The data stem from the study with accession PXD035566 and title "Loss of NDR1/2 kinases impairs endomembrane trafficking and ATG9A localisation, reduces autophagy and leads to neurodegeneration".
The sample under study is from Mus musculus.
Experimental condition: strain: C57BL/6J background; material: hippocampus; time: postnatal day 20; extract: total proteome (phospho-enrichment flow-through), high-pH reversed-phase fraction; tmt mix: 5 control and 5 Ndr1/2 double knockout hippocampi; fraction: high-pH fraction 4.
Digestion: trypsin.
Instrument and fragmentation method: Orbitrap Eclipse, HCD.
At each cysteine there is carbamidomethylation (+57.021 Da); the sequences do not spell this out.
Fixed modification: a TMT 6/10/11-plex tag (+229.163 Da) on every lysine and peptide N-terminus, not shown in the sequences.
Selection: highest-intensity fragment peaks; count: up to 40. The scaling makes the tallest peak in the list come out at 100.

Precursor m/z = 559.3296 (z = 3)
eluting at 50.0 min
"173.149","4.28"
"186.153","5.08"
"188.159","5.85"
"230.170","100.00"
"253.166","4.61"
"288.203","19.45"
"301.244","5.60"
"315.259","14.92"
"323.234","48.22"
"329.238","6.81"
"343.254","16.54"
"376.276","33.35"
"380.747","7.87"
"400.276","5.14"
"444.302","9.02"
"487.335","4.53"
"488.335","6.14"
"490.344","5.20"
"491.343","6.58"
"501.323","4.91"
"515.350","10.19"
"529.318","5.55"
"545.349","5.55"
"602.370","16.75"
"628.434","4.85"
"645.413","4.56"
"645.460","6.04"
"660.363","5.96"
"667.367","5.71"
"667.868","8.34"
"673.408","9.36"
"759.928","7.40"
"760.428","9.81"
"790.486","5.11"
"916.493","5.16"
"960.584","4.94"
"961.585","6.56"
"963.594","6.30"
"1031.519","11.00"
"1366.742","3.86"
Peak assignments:
- intact tag, 230.170
- y3^2, 323.234
- y1, 376.276
- b4, 602.370
- b1, 343.254
- a1, 315.259
- b8, 1031.519
- y2-NH3, 515.350
- b5, 673.408
- b2, 444.302
- y10^2 M+1, 667.868
- y4^2, 380.747
- y3, 645.460
- y10^2, 667.367
- b3, 545.349
- b7, 916.493
- y3-NH3, 628.434
- a5, 645.413
Putative peptide: ITTGAQDDLRK
Assignment confidence: secure, 99%
PTMs: only the fixed ones
Elemental formula: C66[13C]8H128N18[15N]2O23
Explained intensity: 69%
Precursor neutral mass: 1674.967 Da
Order not fixed by the main ion series: Q6-D7, L9-R10